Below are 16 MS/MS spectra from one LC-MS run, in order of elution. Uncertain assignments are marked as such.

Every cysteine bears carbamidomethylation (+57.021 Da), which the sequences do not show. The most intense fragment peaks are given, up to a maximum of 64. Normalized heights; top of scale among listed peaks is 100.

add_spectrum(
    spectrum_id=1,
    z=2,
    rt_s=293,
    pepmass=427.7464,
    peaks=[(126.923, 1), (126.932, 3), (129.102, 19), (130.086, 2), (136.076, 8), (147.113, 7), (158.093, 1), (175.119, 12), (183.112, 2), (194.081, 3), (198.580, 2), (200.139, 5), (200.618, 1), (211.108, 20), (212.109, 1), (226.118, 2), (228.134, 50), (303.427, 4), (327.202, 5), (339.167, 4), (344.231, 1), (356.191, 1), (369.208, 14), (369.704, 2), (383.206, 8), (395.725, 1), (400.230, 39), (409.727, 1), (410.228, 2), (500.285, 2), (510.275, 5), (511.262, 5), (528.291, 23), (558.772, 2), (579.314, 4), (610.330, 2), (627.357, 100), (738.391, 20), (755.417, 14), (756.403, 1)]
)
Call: VQVQPQR
Reliability: 95%
Modifications: none
Measured neutral mass: 853.478 Da
Assigned peaks: 158.093: y1-NH3, 175.119: y1, 200.139: a2, 211.108: b2-NH3, 212.109: b2-NH3 13C, 226.118: internal QP, 228.134: b2, 327.202: b3, 356.191: internal QVQ, 383.206: y3-NH3, 400.230: y3, 510.275: y4-H2O, 511.262: y4-NH3, 528.291: y4, 610.330: y5-NH3, 627.357: y5, 738.391: y6-NH3, 755.417: y6

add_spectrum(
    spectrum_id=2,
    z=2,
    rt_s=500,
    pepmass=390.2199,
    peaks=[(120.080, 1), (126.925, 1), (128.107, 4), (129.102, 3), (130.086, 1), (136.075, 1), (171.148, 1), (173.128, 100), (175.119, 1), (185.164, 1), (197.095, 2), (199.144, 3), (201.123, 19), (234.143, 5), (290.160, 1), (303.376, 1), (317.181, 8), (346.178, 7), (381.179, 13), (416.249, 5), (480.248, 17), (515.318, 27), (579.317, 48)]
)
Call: SIVVM[Oxidation]SK
Reliability: 80%
Measured neutral mass: 778.425 Da
Assigned peaks: 129.102: y1-H2O, 130.086: y1-NH3, 171.148: internal VV-CO, 173.128: a2, 199.144: internal VV, 201.123: b2, 234.143: y2, 290.160: y5²⁺, 317.181: y3-CH4SO, 346.178: internal VVM[Oxidation], 381.179: y3, 416.249: y4-CH4SO, 480.248: y4, 515.318: y5-CH4SO, 579.317: y5

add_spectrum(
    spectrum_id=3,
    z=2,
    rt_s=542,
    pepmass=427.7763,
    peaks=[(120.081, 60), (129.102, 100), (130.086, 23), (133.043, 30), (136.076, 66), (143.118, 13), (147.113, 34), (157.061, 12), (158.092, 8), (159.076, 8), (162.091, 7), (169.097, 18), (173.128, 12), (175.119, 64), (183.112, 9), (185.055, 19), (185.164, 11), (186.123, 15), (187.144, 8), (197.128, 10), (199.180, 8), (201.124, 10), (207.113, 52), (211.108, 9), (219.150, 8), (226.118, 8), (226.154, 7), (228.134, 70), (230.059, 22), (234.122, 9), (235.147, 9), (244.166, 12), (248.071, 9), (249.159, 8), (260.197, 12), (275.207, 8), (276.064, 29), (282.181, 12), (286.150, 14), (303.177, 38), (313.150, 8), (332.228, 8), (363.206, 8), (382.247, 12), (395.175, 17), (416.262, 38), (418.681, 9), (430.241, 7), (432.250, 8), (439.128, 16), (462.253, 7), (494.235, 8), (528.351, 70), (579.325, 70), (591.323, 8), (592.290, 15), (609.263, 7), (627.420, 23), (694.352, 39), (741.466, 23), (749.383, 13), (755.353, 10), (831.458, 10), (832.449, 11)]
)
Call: INVPVGKK
Reliability: 95%
Modifications: none
Measured neutral mass: 853.538 Da
Assigned peaks: 129.102: y1-H2O, 130.086: y1-NH3, 147.113: y1, 211.108: b2-NH3, 228.134: b2, 275.207: y2, 332.228: y3, 382.247: internal PVGK, 528.351: y5, 627.420: y6, 741.466: y7

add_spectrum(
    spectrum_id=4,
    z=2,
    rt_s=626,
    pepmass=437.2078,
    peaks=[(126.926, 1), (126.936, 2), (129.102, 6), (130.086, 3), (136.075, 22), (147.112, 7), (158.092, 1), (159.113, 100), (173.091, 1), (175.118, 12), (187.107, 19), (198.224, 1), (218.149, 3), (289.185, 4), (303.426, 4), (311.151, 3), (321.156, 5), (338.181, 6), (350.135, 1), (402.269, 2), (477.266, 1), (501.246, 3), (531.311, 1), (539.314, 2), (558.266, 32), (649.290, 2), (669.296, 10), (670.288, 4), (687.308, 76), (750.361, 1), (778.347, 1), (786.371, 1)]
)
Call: SVEGYYR
Reliability: 98%
Modifications: none
Measured neutral mass: 872.401 Da
Assigned peaks: 136.075: Y immonium, 158.092: y1-NH3, 159.113: a2, 175.118: y1, 187.107: b2, 321.156: y2-NH3, 338.181: y2, 350.135: internal EGY, 501.246: y3, 558.266: y4, 669.296: y5-H2O, 670.288: y5-NH3, 687.308: y5, 786.371: y6
Another precursor seems to contribute: AEREYEEIAAK, 3+, precursor 436.89. Ions: 147.112: y1, 218.149: y2, 289.185: y3, 402.269: y4, 531.311: y5, 649.290: b5

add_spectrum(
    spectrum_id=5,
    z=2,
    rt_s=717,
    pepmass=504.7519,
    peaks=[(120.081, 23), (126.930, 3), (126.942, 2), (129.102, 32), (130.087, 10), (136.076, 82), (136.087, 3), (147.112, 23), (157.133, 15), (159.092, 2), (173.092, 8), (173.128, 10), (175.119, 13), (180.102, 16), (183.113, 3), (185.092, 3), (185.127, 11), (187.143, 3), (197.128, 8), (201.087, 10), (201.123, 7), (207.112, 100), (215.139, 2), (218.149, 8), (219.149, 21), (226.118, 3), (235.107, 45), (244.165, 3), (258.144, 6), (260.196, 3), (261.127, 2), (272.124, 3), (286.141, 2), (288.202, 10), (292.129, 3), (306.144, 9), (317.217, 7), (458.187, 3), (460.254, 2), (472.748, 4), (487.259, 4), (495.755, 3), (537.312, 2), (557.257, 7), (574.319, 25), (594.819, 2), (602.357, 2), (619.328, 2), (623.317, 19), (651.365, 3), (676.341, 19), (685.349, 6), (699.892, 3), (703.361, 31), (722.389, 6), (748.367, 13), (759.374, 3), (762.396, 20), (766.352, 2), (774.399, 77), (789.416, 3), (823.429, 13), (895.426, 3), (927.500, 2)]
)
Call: AYAEAADVAK
Reliability: 85%
Modifications: none
Measured neutral mass: 1007.489 Da
Assigned peaks: 129.102: y1-H2O, 130.087: y1-NH3, 136.076: Y immonium, 147.112: y1, 173.092: internal AE-CO, 201.087: internal AE, 201.123: y2-NH3, 207.112: a2, 218.149: y2, 235.107: b2, 272.124: internal AEA, 286.141: internal ADV, 306.144: b3, 317.217: y3, 574.319: y6, 685.349: y7-H2O, 703.361: y7, 774.399: y8

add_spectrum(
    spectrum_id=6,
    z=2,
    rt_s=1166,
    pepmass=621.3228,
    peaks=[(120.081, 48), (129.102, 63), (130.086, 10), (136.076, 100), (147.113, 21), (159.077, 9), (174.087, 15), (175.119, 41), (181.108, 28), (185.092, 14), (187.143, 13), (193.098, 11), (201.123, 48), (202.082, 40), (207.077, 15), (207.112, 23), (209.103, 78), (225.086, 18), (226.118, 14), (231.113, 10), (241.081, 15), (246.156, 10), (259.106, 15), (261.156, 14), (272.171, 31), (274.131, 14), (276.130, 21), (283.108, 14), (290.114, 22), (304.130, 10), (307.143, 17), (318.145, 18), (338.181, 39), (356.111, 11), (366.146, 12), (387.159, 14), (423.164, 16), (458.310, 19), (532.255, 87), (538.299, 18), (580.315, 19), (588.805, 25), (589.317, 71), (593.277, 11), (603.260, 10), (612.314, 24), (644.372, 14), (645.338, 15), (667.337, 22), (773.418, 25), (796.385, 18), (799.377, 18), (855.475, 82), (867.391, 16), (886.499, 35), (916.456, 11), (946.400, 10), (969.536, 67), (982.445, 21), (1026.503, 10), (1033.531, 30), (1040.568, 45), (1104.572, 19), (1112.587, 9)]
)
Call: HAM[Oxidation]IEADVIAR
Reliability: 90%
Modifications: oxidation on M3
Measured neutral mass: 1240.631 Da
Assigned peaks: 175.119: y1, 181.108: a2, 209.103: b2, 246.156: y2, 458.310: y4, 589.317: prec-CH4SO²⁺, 612.314: prec-H2O²⁺, 644.372: y6, 773.418: y7, 886.499: y8, 969.536: y9-CH4SO, 1033.531: y9, 1040.568: y10-CH4SO, 1104.572: y10

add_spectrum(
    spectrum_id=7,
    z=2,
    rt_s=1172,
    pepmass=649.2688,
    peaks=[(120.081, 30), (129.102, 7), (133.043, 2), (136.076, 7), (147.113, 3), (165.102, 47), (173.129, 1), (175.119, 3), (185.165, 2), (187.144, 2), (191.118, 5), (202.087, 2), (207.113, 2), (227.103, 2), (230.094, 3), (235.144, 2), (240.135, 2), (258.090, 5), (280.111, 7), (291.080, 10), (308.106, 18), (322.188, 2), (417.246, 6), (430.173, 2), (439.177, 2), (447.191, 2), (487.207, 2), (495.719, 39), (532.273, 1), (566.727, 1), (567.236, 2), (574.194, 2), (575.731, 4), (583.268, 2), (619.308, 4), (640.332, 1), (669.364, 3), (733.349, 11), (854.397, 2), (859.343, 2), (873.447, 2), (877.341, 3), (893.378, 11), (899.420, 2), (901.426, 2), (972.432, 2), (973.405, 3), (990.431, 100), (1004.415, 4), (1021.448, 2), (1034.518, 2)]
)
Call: FCPCNSDREL
Reliability: 99%
Modifications: only the fixed ones
Measured neutral mass: 1296.523 Da
Assigned peaks: 120.081: F immonium, 133.043: C(cam) immonium, 230.094: internal CP-CO, 258.090: internal CP, 280.111: a2, 308.106: b2, 417.246: y3, 447.191: y7²⁺, 487.207: y8-NH3²⁺, 495.719: y8²⁺, 532.273: y4, 566.727: y9-H2O²⁺, 574.194: internal PCNSD, 575.731: y9²⁺, 619.308: y5, 733.349: y6, 893.378: y7, 973.405: y8-NH3, 990.431: y8

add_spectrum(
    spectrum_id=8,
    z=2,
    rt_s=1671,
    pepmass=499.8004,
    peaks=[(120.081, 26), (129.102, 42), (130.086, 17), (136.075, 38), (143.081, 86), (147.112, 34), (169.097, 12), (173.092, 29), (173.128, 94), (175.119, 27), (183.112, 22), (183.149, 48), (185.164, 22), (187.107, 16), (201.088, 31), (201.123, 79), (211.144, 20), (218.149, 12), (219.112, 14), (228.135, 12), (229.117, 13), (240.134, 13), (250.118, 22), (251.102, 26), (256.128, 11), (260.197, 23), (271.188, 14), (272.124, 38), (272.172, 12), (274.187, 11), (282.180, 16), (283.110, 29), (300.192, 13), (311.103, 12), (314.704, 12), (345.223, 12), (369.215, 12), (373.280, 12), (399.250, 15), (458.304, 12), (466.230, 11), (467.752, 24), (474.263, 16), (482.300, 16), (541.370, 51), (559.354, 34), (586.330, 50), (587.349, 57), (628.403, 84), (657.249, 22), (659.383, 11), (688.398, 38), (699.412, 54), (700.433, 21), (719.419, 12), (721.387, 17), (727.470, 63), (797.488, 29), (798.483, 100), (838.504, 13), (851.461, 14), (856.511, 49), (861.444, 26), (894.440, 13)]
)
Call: AAEVSPALLK
Reliability: 95%
Modifications: none
Measured neutral mass: 997.586 Da
Assigned peaks: 129.102: y1-H2O, 130.086: y1-NH3, 143.081: b2, 147.112: y1, 256.128: internal SPA, 260.197: y2, 271.188: y5²⁺, 272.124: b3, 282.180: internal PAL, 314.704: y6²⁺, 369.215: internal SPAL, 373.280: y3, 541.370: y5, 628.403: y6, 721.387: b8-H2O, 727.470: y7, 838.504: y8-H2O, 856.511: y8

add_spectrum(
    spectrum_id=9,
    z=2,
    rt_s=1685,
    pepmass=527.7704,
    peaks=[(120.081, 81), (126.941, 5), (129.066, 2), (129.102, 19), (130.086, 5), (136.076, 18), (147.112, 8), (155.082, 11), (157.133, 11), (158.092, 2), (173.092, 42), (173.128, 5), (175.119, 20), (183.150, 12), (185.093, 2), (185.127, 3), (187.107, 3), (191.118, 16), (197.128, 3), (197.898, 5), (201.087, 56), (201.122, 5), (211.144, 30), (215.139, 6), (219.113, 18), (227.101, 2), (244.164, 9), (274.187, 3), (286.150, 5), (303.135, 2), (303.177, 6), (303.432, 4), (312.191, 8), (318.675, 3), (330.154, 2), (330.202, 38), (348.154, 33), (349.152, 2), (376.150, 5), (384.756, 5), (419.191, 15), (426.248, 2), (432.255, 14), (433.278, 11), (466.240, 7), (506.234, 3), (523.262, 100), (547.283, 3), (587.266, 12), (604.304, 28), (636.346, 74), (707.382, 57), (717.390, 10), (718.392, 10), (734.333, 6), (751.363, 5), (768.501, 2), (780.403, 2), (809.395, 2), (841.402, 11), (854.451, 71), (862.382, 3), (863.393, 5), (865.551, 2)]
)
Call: FEAAIGYGAR
Reliability: 45%
Alternatives: FEAAGIYGAR, 30%
Two adjacent residues could be the other way round.
Measured neutral mass: 1053.526 Da
Assigned peaks for the first candidate: 120.081: F immonium, 129.066: internal GA, 136.076: Y immonium, 157.133: internal AI-CO, 158.092: y1-NH3, 173.092: internal EA-CO, 175.119: y1, 185.127: internal AI, 201.087: internal EA, 286.150: y3-NH3, 303.177: y3, 318.675: y6²⁺, 348.154: b3, 349.152: internal GYGA, 419.191: b4, 466.240: y4, 506.234: y5-NH3, 523.262: y5, 636.346: y6, 707.382: y7
Another precursor seems to contribute: KVEDDFQIGDSVAR, 3+, precursor 526.93. Ions: 432.255: y4, 547.283: y5, 587.266: b5, 604.304: y6, 717.390: y7, 734.333: b6

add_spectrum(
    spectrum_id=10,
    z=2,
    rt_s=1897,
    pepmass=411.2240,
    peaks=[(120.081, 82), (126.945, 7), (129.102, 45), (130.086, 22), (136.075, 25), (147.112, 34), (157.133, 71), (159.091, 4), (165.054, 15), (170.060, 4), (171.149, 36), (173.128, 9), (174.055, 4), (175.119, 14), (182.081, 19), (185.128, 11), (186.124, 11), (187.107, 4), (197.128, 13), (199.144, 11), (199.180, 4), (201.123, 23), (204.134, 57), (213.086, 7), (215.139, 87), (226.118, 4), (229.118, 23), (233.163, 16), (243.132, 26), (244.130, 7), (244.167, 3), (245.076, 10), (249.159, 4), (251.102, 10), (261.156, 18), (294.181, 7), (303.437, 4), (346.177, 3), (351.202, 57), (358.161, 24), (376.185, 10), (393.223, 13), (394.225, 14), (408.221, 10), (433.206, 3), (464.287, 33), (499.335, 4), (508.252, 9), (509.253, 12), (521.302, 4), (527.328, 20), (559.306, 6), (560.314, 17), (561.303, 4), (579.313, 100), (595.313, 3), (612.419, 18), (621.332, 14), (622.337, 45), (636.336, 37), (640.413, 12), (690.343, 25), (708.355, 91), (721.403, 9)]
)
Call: LEDLFGK
Reliability: 95%
Modifications: none
Measured neutral mass: 820.433 Da
Assigned peaks: 120.081: F immonium, 129.102: y1-H2O, 130.086: y1-NH3, 147.112: y1, 186.124: y2-H2O, 187.107: y2-NH3, 201.123: internal DL-CO, 204.134: y2, 215.139: a2, 229.118: internal DL, 243.132: b2, 245.076: internal ED, 351.202: y3, 358.161: b3, 376.185: internal DLF, 433.206: internal DLFG, 464.287: y4, 561.303: y5-H2O, 579.313: y5, 690.343: y6-H2O, 708.355: y6

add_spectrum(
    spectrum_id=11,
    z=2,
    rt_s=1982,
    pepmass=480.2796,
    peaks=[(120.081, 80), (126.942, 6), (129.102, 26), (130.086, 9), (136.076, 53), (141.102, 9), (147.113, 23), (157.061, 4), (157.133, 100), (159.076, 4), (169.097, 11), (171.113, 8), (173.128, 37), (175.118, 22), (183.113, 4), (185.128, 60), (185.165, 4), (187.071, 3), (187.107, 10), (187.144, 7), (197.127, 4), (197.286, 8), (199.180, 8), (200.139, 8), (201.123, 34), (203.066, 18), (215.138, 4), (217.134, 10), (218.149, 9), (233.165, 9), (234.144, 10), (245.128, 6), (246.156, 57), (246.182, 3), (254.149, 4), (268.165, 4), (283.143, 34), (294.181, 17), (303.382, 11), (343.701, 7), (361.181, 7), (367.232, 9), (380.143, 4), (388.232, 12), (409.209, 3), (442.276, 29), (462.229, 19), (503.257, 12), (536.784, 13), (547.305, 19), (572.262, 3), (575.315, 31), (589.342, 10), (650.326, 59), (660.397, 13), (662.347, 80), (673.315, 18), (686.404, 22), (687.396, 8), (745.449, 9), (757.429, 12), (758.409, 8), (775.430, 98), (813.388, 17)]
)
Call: AILSLTDAR
Reliability: 99%
Modifications: none
Protein match: Tyrosine-protein kinase (Abl1, A0A2B4SKV9)
Species: Stylophora pistillata
Measured neutral mass: 958.545 Da
Assigned peaks: 157.133: a2, 175.118: y1, 185.128: b2, 246.156: y2, 361.181: y3, 367.232: b4-H2O, 462.229: y4, 575.315: y5, 662.347: y6, 758.409: y7-NH3, 775.430: y7

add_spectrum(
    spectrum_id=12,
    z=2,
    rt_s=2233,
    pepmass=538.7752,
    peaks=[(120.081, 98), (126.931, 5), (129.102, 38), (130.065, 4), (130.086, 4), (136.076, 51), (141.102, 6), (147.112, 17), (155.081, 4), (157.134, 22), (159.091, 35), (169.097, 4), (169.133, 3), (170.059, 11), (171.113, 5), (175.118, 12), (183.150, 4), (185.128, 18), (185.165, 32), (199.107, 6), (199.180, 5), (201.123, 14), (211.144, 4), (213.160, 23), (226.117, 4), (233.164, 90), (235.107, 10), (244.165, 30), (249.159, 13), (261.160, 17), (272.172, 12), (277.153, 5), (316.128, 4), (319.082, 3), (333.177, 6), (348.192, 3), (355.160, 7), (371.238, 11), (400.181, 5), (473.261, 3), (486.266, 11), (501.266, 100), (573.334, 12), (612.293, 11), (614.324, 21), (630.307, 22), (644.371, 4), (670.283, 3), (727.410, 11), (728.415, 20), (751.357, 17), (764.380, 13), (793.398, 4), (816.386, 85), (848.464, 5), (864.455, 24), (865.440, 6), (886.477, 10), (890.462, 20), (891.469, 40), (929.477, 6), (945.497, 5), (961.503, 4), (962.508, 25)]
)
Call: FLWEPAGEK
Reliability: 95%
Modifications: none
Measured neutral mass: 1075.536 Da
Assigned peaks: 120.081: F immonium, 129.102: y1-H2O, 130.086: y1-NH3, 141.102: internal PA-CO, 147.112: y1, 159.091: W immonium, 169.097: internal PA, 226.117: internal PAG, 233.164: a2, 261.160: b2, 316.128: internal WE, 333.177: y3, 355.160: internal EPAG, 400.181: y7-NH3²⁺, 501.266: y5, 612.293: y6-H2O, 630.307: y6, 816.386: y7, 929.477: y8
Another precursor seems to contribute: IAYLQDVPR, 2+, precursor 537.80. Ions: 175.118: y1, 185.128: b2, 272.172: y2, 348.192: b3, 371.238: y3, 486.266: y4, 614.324: y5, 727.410: y6, 961.503: y8

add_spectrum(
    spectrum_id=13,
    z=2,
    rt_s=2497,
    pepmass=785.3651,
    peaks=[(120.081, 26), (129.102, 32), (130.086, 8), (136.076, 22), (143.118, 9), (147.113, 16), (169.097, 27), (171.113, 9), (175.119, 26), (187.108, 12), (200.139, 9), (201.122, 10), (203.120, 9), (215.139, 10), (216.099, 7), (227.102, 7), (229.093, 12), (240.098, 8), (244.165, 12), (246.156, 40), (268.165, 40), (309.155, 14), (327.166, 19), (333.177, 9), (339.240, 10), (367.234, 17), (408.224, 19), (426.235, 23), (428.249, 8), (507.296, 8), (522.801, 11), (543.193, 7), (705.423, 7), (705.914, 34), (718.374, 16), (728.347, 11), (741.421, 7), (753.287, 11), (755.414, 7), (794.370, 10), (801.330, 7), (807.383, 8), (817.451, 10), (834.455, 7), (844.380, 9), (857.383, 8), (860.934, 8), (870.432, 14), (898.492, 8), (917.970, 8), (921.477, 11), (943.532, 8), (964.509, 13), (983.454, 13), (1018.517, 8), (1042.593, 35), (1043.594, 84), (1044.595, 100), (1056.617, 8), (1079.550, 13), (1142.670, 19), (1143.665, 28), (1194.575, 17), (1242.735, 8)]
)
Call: NNFDGTSGFELVNR
Reliability: 75%
Measured neutral mass: 1568.716 Da
Assigned peaks: 120.081: F immonium, 175.119: y1, 229.093: b2, 728.347: y13²⁺, 834.455: y7, 921.477: y8, 1079.550: y10, 1194.575: y11

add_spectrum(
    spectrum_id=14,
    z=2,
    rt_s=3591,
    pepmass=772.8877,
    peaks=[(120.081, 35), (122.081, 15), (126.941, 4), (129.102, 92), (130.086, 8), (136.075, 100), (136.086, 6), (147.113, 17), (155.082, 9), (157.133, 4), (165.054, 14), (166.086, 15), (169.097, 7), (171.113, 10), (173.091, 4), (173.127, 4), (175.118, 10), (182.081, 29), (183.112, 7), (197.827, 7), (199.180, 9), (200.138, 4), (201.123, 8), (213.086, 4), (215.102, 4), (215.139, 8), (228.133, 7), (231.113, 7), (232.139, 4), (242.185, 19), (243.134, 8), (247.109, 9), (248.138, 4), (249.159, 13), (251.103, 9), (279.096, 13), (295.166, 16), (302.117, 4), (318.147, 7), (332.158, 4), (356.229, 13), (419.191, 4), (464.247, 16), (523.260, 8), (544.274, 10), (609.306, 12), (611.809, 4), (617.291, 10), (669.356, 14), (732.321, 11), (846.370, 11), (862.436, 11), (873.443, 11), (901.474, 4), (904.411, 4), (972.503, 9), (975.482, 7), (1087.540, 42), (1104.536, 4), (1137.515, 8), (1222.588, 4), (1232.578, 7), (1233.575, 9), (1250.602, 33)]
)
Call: LKNPTDGFVDYIY
Reliability: 95%
Modifications: none
Measured neutral mass: 1543.761 Da
Assigned peaks: 120.081: F immonium, 136.075: Y immonium, 182.081: y1, 215.102: internal VD, 242.185: b2, 251.103: internal DY-CO, 279.096: internal DY, 295.166: y2, 356.229: b3, 419.191: internal DGFV, 544.274: b10²⁺, 617.291: b11-NH3²⁺, 669.356: b6, 873.443: b8, 1087.540: b10, 1233.575: b11-NH3, 1250.602: b11

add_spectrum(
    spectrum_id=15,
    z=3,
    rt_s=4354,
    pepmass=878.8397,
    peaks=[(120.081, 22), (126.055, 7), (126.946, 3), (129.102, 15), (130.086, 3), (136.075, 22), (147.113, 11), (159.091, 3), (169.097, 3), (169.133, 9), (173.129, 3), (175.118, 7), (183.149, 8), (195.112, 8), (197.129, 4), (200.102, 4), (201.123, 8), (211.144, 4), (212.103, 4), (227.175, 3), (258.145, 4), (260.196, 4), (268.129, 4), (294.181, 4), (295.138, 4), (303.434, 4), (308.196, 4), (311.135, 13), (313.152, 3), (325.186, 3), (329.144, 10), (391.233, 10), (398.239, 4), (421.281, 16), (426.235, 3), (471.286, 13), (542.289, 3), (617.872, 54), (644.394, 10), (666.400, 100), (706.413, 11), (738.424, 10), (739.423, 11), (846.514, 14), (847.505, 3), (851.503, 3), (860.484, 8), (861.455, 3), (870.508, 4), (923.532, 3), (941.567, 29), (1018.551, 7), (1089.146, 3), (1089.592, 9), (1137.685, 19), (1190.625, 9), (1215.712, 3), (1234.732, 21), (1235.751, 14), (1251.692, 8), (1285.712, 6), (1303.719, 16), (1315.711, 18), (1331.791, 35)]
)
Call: ATPTSPPIIPASGLPPPVPSLPSTVLK
Reliability: 90%
Modifications: none
Measured neutral mass: 2633.497 Da
Assigned peaks: 129.102: y1-H2O, 130.086: y1-NH3, 147.113: y1, 169.097: internal PA, 169.133: internal PV-CO, 173.129: internal SL-CO, 183.149: internal PI-CO, 195.112: internal PP, 197.129: internal PV, 201.123: internal SL, 211.144: internal PI, 227.175: internal II, 258.145: internal SGL, 260.196: y2, 294.181: internal PPV, 308.196: internal PPI, 313.152: internal PASG, 391.233: internal PPPV, 421.281: internal PPII, 426.235: internal PASGL, 471.286: y9²⁺, 617.872: y12²⁺, 644.394: y6, 666.400: y13²⁺, 860.484: b9-H2O, 870.508: y18-NH3²⁺, 941.567: y9, 1089.146: y22²⁺, 1137.685: y11, 1190.625: b13, 1234.732: y12, 1285.712: b14-H2O, 1303.719: b14, 1331.791: y13

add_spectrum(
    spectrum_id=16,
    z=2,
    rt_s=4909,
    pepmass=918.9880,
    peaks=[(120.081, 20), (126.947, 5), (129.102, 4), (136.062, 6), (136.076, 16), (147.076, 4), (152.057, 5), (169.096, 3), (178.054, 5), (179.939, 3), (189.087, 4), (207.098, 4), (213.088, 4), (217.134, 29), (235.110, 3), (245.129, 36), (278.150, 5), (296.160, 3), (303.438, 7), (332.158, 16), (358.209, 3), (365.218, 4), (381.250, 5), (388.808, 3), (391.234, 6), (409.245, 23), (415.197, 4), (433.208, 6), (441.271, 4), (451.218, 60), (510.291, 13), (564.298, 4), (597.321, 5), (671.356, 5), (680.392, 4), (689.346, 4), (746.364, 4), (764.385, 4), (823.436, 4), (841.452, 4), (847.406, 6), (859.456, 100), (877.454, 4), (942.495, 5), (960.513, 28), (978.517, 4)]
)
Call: YVTETLGLTPPTLPFST
Reliability: 90%
Modifications: none
Measured neutral mass: 1835.961 Da
Assigned peaks: 120.081: F immonium, 136.076: Y immonium, 189.087: y2-H2O, 207.098: y2, 235.110: internal FS, 245.129: b2-H2O, 278.150: internal TPP-H2O, 296.160: internal TPP, 332.158: internal PFS, 409.245: internal LTPP, 433.208: y4-H2O, 451.218: y4, 564.298: y5, 689.346: b6-H2O, 746.364: b7-H2O, 764.385: b7, 841.452: y8-H2O, 859.456: y8, 877.454: b8, 942.495: y9-H2O, 960.513: y9, 978.517: b9

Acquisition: Enzymatic digestion was performed using trypsin. Method used for fragmentation: HCD.